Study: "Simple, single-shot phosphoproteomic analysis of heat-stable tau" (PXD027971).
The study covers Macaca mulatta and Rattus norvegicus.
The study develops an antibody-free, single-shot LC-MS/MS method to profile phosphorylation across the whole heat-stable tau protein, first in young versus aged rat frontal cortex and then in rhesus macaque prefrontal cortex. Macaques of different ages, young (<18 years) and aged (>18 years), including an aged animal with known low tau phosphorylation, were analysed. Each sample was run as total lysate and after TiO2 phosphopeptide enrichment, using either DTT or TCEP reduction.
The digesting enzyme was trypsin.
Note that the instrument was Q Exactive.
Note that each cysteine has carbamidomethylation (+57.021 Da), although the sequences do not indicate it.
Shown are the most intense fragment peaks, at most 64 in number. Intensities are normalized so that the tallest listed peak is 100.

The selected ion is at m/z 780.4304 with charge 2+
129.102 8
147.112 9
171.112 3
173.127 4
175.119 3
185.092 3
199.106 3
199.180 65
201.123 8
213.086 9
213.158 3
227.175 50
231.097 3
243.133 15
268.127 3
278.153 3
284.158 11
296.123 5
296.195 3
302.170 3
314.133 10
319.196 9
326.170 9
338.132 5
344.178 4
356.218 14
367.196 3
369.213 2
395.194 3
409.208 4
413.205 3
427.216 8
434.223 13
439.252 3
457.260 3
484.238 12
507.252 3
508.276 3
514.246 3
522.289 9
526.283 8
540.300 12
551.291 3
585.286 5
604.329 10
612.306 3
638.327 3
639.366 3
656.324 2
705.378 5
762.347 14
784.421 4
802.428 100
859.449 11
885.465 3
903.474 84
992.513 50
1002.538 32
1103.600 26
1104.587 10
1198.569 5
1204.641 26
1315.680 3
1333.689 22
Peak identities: {"y_1": 147.112, "y_3": 319.196, "y_4": 434.223, "y_6": 604.329, "y_7": 705.378, "y_8": 802.428, "y_9": 903.474, "y_10": 1002.538, "y_11": 1103.600, "y_12": 1204.641, "y_13": 1333.689, "b_2": 227.175, "b_3": 356.218, "b_4": 457.260, "y_1-H2O": 129.102, "y_2-NH3": 201.123, "y_3-NH3": 302.170, "y_8-H2O": 784.421, "y_9-H2O": 885.465, "y_13-H2O": 1315.680, "b_4-H2O": 439.252, "b_5-H2O": 540.300, "b_6-H2O": 639.366, "a_2": 199.180, "GI internal": 171.112, "TP internal": 199.106, "ET-H2O internal": 213.086, "ET internal": 231.097, "LE internal": 243.133, "LET-H2O internal": 326.170, "LET internal": 344.178, "PTGI internal": 369.213, "PTGID internal": 484.238, "PTGIDT internal": 585.286}
Putative peptide: ILETTVTPTGIDTAK 99%
Elemental formula: C68H118N16O25
Monoisotopic mass: 1558.8454 Da
Share of listed intensity explained: 74%
Cleavages seen: 11 of 14
Order not shown by the fragments: G10-I11, T13-A14